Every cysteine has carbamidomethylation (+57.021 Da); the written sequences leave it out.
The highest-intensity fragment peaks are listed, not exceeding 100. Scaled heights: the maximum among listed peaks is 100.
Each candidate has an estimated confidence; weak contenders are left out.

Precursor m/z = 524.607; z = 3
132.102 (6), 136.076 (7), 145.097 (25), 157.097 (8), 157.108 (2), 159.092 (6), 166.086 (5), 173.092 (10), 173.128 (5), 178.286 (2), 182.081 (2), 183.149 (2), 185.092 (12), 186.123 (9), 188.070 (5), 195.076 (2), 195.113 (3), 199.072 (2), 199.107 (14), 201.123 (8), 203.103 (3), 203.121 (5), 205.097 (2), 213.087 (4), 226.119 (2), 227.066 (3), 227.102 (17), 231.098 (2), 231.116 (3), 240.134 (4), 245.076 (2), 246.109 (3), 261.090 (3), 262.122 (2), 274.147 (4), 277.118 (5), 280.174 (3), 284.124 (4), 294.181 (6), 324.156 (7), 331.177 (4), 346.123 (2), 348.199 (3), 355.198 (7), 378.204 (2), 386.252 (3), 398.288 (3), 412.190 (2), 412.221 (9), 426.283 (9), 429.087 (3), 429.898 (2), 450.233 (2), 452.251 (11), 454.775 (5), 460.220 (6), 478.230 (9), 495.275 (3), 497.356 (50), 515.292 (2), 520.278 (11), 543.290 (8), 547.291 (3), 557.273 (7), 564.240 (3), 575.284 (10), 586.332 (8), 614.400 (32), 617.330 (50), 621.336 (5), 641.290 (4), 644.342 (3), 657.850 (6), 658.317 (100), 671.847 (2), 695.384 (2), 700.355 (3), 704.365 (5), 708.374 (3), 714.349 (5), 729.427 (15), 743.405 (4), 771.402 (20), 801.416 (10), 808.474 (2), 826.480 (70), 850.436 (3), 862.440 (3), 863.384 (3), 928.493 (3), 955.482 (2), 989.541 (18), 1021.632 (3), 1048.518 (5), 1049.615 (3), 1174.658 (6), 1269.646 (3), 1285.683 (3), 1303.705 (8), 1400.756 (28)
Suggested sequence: RGTVEDLPSPPEKF
Posterior probability: 99%
Modifications: none
Formula: C70H110N18O23
Calculated monoisotopic mass: 1570.7991 Da
Explained intensity: 30%
Bonds covered: 8 of 13
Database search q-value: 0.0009
Precursor neutral mass: 1570.799 Da
Order taken from the database: R1-E5, P11-E12
Marked peaks:
166.086,y1
294.181,y2
324.156,int PPE
355.198,int PEK
452.251,int PPEK
515.292,a5
520.278,y4
543.290,b5
617.330,y5
641.290,b6-NH3
658.317,b6
704.365,y6
743.405,a7
771.402,b7
801.416,y7
850.436,b8-H2O
955.482,b9

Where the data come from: The sample under study is from Caenorhabditis elegans. Experimental condition: strain: syp-4::ha(ie29); gfp::cosa-1(meIs8); genotype: HA-tagged SYP-4, GFP-tagged COSA-1; material: meiotic nuclei from germline; time: young adult (48 hours after L1); medium: peptone-enriched nematode growth medium with E. coli OP50; treatment: bait: anti-HA antibody (SYP-4::HA); extract: anti-HA immunoprecipitation, in-gel digestion. Protease for the digest: chymotrypsin.